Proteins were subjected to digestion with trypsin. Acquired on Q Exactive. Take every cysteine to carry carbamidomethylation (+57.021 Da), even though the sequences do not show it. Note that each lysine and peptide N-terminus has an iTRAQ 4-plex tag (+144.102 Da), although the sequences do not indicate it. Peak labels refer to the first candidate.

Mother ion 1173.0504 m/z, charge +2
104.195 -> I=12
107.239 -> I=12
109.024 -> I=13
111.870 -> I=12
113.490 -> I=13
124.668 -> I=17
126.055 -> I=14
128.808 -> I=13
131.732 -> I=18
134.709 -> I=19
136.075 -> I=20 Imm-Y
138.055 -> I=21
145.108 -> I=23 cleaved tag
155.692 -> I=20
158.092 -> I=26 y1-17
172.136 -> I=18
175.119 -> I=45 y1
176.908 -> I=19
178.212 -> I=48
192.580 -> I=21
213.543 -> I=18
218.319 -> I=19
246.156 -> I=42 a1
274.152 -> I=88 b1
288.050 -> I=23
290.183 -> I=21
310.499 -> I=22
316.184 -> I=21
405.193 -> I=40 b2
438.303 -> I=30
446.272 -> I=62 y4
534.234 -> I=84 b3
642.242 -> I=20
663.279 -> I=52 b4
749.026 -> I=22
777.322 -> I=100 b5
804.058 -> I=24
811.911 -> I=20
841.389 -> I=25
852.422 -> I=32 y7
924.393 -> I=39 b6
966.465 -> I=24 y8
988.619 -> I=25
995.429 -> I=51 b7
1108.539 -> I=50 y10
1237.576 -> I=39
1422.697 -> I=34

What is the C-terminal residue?
Arginine [R].

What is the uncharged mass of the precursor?
2344.086 Da; that is (m/z − 1.00728) times 2.

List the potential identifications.
EMEENFALEAANYQDTIGR
P(correct): 0.99

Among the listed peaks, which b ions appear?
b1, b2, b3, b4, b5, b6 and b7.

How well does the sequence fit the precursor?
The expected m/z is 1173.0454, making the error +4.2 ppm.

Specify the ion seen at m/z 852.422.
The ion y7 accounts for m/z 852.422: the last 7 residues (YQDTIGR), charge 1+.

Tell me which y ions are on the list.
y1, y4, y7, y8 and y10.